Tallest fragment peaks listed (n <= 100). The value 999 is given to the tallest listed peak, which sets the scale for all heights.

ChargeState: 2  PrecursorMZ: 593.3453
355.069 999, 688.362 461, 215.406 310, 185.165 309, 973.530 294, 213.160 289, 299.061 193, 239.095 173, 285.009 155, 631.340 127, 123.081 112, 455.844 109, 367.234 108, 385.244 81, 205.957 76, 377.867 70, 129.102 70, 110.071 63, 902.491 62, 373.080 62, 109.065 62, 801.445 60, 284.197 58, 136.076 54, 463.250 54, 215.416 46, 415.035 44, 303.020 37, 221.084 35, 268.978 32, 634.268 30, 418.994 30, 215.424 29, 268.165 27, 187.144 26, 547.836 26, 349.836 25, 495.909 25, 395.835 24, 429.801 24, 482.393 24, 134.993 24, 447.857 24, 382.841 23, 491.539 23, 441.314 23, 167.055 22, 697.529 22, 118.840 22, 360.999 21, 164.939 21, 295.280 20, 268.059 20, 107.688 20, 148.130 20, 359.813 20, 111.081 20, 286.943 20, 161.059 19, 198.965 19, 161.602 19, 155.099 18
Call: IVATIGPATQSK, probability 99%
Mods: none | Mass error: -0.4 ppm | Explained intensity: 37% | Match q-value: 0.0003 | Precursor neutral mass: 1184.676 Da | Residues the ladder does not order: I1-V2, P7-A8, T9-K12
Explained peaks:
  129.10 y1-H2O
  185.17 a2
  213.16 b2
  268.17 int IGP
  284.20 b3
  367.23 b4-H2O
  385.24 b4
  463.25 y4
  631.34 y6
  688.36 y7
  801.45 y8
  902.49 y9
  973.53 y10

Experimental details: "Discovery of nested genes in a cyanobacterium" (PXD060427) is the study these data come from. Sample organism: Synechocystis sp. PCC 6803. The sample: strain: PCC 6803 wild type; material: cells; genotype: wild type carrying rhamnose-inducible FLAG-tagged protein plasmid; medium: CD medium, high-density cultivation; time: 24 h after rhamnose induction; extract: anti-FLAG co-immunoprecipitation eluate. The protein sample was treated with trypsin for digestion. Instrument | Q Exactive HF. The peak lists were processed by MaxQuant, which moves fragments of known charge to their 1+ m/z.